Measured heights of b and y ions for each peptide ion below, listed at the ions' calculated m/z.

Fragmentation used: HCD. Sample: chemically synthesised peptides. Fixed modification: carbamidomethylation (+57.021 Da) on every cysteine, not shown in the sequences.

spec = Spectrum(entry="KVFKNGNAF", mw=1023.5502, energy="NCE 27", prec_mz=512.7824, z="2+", ms2=[(166.09,565,"y1"),(228.17,160,"b2"),(237.12,193,"y2"),(375.24,156,"b3"),(430.24,203,"b8++"),(503.33,58,"b4"),(522.23,46,"y5"),(650.33,152,"y6"),(674.40,31,"b6"),(788.44,116,"b7"),(797.39,999,"y7"),(859.48,156,"b8"),(896.46,520,"y8")])

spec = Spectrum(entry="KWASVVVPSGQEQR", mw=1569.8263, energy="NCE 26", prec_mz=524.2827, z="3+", ms2=[(158.09,1,"b2++"),(175.12,16,"y1"),(280.64,2,"y4++"),(303.18,30,"y2"),(309.15,4,"y5++"),(315.18,4,"b2"),(336.20,38,"b6++"),(352.67,3,"y6++"),(385.73,15,"b7++"),(386.22,8,"b3"),(401.20,999,"y7++"),(432.22,18,"y3"),(434.26,4,"b8++"),(450.73,62,"y8++"),(473.25,7,"b4"),(560.28,15,"y4"),(572.32,162,"b5"),(617.30,78,"y5"),(671.39,493,"b6"),(704.33,123,"y6"),(770.46,226,"b7"),(801.38,553,"y7"),(900.45,15,"y8")])

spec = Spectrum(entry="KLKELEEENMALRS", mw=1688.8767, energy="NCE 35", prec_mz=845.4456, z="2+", ms2=[(242.19,521,"b2"),(262.15,152,"y2"),(370.28,200,"b3"),(375.24,123,"y3"),(446.27,223,"y4"),(499.32,123,"b4"),(500.27,64,"b8++"),(557.29,23,"b9++"),(577.31,163,"y5"),(612.41,142,"b5"),(658.33,14,"b11++"),(691.36,426,"y6"),(724.86,703,"y12++"),(741.45,81,"b6"),(781.40,106,"y13++"),(792.92,71,"b13++"),(820.40,446,"y7"),(870.49,50,"b7"),(949.44,672,"y8"),(999.54,29,"b8"),(1078.48,859,"y9"),(1113.58,20,"b9"),(1191.57,999,"y10"),(1315.66,21,"b11"),(1320.61,814,"y11"),(1448.70,233,"y12"),(1561.79,36,"y13")])

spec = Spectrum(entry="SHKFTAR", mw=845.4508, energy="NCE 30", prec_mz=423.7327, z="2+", ms2=[(175.12,289,"y1"),(225.10,856,"b2"),(246.16,14,"y2"),(347.20,95,"y3"),(353.19,18,"b3"),(380.22,332,"y6++"),(494.27,519,"y4"),(622.37,999,"y5")])

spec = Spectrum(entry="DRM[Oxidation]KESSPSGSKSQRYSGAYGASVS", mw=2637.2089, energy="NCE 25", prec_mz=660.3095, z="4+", ms2=[(106.05,158,"y1"),(205.12,110,"y2"),(274.14,142,"b4++"),(292.15,19,"y3"),(583.27,32,"y6"),(623.30,27,"y12++"),(625.97,30,"y19+++"),(643.30,32,"b17+++"),(654.31,241,"y7"),(654.98,100,"y20+++"),(685.99,44,"b19+++"),(740.34,65,"b20+++"),(740.69,37,"y22+++"),(759.35,117,"b21+++"),(774.38,28,"y15++"),(783.03,373,"b22+++"),(812.04,999,"b23+++"),(839.40,110,"b15++"),(845.06,87,"b24+++"),(938.45,31,"y19++"),(1028.48,41,"b19++"),(1046.48,104,"y21++")])

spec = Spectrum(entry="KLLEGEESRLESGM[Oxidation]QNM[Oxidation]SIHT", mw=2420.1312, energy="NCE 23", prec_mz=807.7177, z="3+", ms2=[(242.19,199,"b2"),(257.12,570,"y2"),(355.27,121,"b3"),(484.31,141,"b4"),(642.84,142,"b11++"),(768.35,999,"y13++"),(788.39,88,"b14++"),(799.42,232,"b7"),(811.87,221,"y14++"),(852.42,45,"b15++"),(876.39,85,"y15++"),(969.42,350,"y17++"),(1026.47,92,"b18++"),(1033.94,266,"y18++"),(1083.01,379,"b19++"),(1090.48,591,"y19++"),(1147.03,377,"y20++")])

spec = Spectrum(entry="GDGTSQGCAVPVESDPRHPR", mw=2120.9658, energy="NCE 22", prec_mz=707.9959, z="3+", ms2=[(331.12,110,"b4"),(331.70,319,"y5++"),(418.16,89,"b5"),(432.73,24,"y7++"),(546.22,89,"b6"),(595.31,565,"y10++"),(603.24,48,"b7"),(644.84,123,"y11++"),(662.38,40,"y5"),(680.36,153,"y12++"),(760.38,230,"y13++"),(763.27,23,"b8"),(788.89,999,"y14++"),(834.30,23,"b9"),(852.92,281,"y15++"),(896.43,377,"y16++"),(933.37,101,"b10"),(1460.60,77,"b15")])

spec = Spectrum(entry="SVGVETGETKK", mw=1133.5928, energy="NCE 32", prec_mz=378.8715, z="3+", ms2=[(147.11,493,"y1"),(187.11,425,"b2"),(244.13,94,"b3"),(275.21,301,"y2"),(281.66,62,"y5++"),(332.19,48,"y6++"),(376.26,438,"y3"),(396.71,103,"y7++"),(446.24,45,"y8++"),(474.75,60,"y9++"),(505.30,99,"y4"),(562.32,559,"y5"),(663.37,792,"y6"),(792.41,999,"y7"),(948.50,34,"y9")])

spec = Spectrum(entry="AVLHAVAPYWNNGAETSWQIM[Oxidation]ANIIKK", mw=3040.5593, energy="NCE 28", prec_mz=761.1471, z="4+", ms2=[(147.11,242,"y1"),(171.11,90,"b2"),(275.21,169,"y2"),(380.23,176,"b8++"),(388.29,108,"y3"),(421.26,144,"b4"),(492.29,332,"b5"),(501.38,49,"y4"),(554.80,72,"b10++"),(591.36,404,"b6"),(611.82,44,"b11++"),(615.42,43,"y5"),(630.86,76,"y10++"),(662.40,999,"b7"),(674.38,144,"y11++"),(686.46,76,"y6"),(697.35,80,"b13++"),(707.36,53,"y18+++"),(724.90,140,"y12++"),(759.45,114,"b8"),(761.71,476,"y19+++"),(789.42,169,"y13++"),(824.94,109,"y14++"),(833.49,177,"y7"),(853.45,304,"y15++"),(891.43,67,"b17++"),(910.47,207,"y16++"),(922.51,693,"b9"),(946.58,134,"y8"),(967.49,181,"y17++"),(1060.53,87,"y18++"),(1074.63,144,"y9"),(1108.59,84,"b10"),(1260.71,92,"y10"),(1347.75,61,"y11"),(1393.70,43,"b13"),(1448.79,41,"y12")])

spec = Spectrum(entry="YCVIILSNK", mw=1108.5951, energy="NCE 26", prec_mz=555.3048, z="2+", ms2=[(147.11,16,"y1"),(261.16,44,"y2"),(324.10,650,"b2"),(348.19,169,"y3"),(423.17,275,"b3"),(461.27,199,"y4"),(473.77,104,"y8++"),(536.25,98,"b4"),(574.36,314,"y5"),(649.34,45,"b5"),(687.44,618,"y6"),(762.42,19,"b6"),(786.51,999,"y7"),(946.54,180,"y8")])